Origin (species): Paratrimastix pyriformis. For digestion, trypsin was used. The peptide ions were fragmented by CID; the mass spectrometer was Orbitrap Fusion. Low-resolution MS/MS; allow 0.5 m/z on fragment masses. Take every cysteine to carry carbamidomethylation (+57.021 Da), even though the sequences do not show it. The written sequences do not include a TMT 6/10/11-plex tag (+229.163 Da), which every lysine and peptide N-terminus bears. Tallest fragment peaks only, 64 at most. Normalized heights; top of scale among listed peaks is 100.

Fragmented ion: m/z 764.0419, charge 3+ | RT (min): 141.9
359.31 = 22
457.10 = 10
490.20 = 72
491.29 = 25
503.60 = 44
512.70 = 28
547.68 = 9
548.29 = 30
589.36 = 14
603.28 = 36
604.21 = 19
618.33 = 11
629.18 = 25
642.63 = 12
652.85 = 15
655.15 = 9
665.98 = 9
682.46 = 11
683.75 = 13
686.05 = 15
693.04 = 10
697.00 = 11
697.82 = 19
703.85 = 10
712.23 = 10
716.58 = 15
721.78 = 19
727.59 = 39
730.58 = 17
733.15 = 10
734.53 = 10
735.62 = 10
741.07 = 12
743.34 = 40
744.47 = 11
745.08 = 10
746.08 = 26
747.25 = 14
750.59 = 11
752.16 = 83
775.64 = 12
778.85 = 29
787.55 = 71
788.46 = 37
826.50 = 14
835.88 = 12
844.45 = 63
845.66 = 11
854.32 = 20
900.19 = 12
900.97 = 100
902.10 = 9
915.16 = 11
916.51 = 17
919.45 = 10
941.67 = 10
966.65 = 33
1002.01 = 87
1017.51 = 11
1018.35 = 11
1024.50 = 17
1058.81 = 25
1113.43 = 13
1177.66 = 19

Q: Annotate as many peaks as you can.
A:
ion	m/z
y_3	359.31
y_4	490.20
y_10 2+	589.36
y_5	603.28
b_4	682.46
y_6	716.58
b_12-H2O 2+	743.34
b_12 2+	752.16
y_7	787.55
y_7 isotope	788.46
b_14 2+	844.45
b_6	854.32
b_15 2+	900.97
y_8	916.51
b_16 2+	966.65
b_17 2+	1002.01
y_9	1017.51
b_8-H2O	1024.50
b_18 2+	1058.81
b_9	1113.43
y_10	1177.66

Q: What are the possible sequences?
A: ASMYDGSTACTEAILMALR [secure]

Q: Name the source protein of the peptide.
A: glycine dehydrogenase (aminomethyl-transferring) (PAPYR_3126, A0ABQ8UMW0), residues 160 to 178; the same sequence is also encoded elsewhere (other genes: 1).

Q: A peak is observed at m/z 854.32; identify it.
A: Ion b_6 is the peak at m/z 854.32: the first 6 residues (ASMYDG), charge 1+.

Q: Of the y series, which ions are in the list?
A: y3, y4, y5, y6, y7, y8, y9 and y10.